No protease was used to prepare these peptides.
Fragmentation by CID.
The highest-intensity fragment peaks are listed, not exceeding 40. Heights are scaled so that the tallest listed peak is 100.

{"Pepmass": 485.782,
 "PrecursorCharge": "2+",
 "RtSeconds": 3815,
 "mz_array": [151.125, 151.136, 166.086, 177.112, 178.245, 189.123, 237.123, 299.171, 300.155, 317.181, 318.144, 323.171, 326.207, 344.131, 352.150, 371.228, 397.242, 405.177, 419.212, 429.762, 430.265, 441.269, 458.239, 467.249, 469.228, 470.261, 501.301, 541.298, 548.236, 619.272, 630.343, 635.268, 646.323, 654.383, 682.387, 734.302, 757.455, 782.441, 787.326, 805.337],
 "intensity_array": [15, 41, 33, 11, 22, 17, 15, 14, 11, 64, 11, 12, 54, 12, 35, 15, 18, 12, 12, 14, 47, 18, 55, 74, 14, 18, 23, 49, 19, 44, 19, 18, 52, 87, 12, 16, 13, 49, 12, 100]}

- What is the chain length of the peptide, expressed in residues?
  Peptide length = 9 residues.

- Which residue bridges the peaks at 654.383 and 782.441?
  With a residue mass of 128.059, glutamine (Q) matches the gap of 128.058.

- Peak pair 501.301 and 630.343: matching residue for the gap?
  It works out to 129.042, which fits glutamate (E) (residue mass 129.043).

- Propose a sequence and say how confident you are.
  VLQEALQGL
Confidence in the match: 99%

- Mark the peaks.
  [(654.38, "b6"), (317.18, "y3"), (541.30, "b5"), (782.44, "b7"), (430.27, "y4"), (501.30, "y5"), (630.34, "y6"), (470.26, "b4"), (189.12, "y2"), (299.17, "y3-H2O"), (300.16, "y3-NH3")]
Probably mixed in: TSFPDADAF, charge 2, m/z 485.71; its peaks: y1 166.09, y2 237.12, y3 352.15, b5 548.24, b6 619.27, y6 635.27, b7 734.30, b8 805.34